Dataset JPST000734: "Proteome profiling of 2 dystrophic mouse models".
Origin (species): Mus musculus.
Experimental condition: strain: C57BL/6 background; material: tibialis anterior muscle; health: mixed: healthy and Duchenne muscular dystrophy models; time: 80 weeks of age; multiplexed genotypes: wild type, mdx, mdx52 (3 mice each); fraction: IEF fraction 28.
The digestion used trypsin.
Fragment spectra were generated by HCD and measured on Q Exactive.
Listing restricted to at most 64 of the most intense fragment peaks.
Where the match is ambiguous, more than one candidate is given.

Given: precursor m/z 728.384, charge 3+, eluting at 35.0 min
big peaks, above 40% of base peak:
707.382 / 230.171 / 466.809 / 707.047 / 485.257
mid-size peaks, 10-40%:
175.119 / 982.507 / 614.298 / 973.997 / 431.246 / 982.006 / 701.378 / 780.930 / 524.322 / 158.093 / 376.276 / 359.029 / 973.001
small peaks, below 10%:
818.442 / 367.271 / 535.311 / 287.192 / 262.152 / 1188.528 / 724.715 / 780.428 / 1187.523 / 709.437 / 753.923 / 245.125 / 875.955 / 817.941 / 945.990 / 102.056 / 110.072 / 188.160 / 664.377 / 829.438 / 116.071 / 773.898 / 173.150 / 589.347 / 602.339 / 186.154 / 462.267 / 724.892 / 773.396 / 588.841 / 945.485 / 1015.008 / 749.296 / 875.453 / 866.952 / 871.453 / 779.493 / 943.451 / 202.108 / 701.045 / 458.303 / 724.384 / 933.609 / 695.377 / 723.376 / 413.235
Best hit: [TMT6plex]-GM[Oxidation]DELSEEDK[TMT6plex]LTVSR
Confidence in the match: 0.99
PTMs: a TMT 6/10/11-plex tag on the N-terminus, oxidation on M2 and a TMT 6/10/11-plex tag on K10; Formula: C85[13C]8H157N21[15N]2O34S; Matched intensity: 62%; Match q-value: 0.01; From protein: ATP synthase F(1) complex catalytic subunit beta, mitochondrial (Atp5f1b, P56480); Residues: 442-456; Neutral mass: 2182.130 Da; Stretches of unproven order: E4-E7, K10-L11, T12-V13
Peak identities: 707.382 = prec-CH4SO^3+ M+1, 230.171 = whole tag, 466.809 = y6^2+, 707.047 = prec-CH4SO^3+, 485.257 = b3-CH4SO, 175.119 = y1, 614.298 = b4-CH4SO, 524.322 = y7^2+, 158.093 = y1-NH3, 818.442 = y12^2+ M+1, 287.192 = b1, 262.152 = y2, 1188.528 = b9-CH4SO M+1, 1187.523 = b9-CH4SO, 245.125 = y2-NH3, 817.941 = y12^2+, 102.056 = imm E, 589.347 = y8^2+ M+1, 602.339 = int(EDK[TMT6plex]), 462.267 = y4, 588.841 = y8^2+, 875.453 = y13^2+, 866.952 = y13-NH3^2+